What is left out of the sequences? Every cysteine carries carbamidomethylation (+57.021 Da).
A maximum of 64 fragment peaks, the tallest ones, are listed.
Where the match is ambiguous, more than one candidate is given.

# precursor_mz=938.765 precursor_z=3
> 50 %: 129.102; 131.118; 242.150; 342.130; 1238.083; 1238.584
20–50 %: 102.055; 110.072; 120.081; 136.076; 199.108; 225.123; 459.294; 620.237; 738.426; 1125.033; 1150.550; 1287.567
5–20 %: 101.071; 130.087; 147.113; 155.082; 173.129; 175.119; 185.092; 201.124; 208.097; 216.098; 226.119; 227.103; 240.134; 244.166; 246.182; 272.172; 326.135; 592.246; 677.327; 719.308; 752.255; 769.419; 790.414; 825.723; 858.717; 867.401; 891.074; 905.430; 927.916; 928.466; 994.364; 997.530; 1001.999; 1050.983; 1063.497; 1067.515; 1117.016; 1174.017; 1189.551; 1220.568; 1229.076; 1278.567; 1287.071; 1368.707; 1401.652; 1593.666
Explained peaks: 147.113 [y1 +K]; 459.294 [y4 +PSK]; 867.401 [y8]; 927.916 [y16(2+)]; 1050.983 [y18(2+) +FV]; 1174.017 [y20(2+) +DM]; 1287.071 [y22(2+) +PE]; 242.150 [b2 +IQ]; 129.102 [y1-H2O]; 130.087 [y1-NH3]; 769.419 [y8-H3PO4]; 997.530 [y10-H3PO4]; 1368.707 [y13-H3PO4]; 928.466 [y17-H3PO4(2+)]; 1001.999 [y18-H3PO4(2+)]; 1067.515 [y19-H3PO4(2+)]; 1125.033 [y20-H3PO4(2+)]; 1189.551 [y21-H3PO4(2+)]; 1238.083 [y22-H3PO4(2+)]; 1278.567 [y22-NH3(2+)]; 225.123 [b2-NH3]; 155.082 [internal-GP]; 173.129 [internal-IS-CO]; 185.092 [internal-PS]; 199.108 [internal-PE-CO]; 201.124 [internal-IS]; 226.119 [internal-QP]; 227.103 [internal-PE]; 342.130 [internal-PED]; 620.237 [internal-PEDMF]; 719.308 [internal-PEDMFV]; 101.071 [imm(Q)]; 102.055 [imm(E)]; 120.081 [imm(F)]; 1238.584 [y22-H3PO4(2+) 13C]; 1287.567 [y22(2+) 13C]
Peptide: IQPEDMFVCDINEKDISGPS[+79.9663]PSKK, probability 0.80 / IQPEDMFVCDINEKDIS[+79.9663]GPSPSKK, probability 0.20
Too few site-determining ions to place the modification firmly.
Source protein: Methylthioribulose-1-phosphate dehydratase (APIP, Q96GX9) | Protein positions: 68-91 | Organism: Homo sapiens | Observed mass: 2813.273 Da

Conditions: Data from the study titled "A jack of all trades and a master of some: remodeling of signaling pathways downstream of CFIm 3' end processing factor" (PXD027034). Sample: Homo sapiens. Run on Q Exactive HF.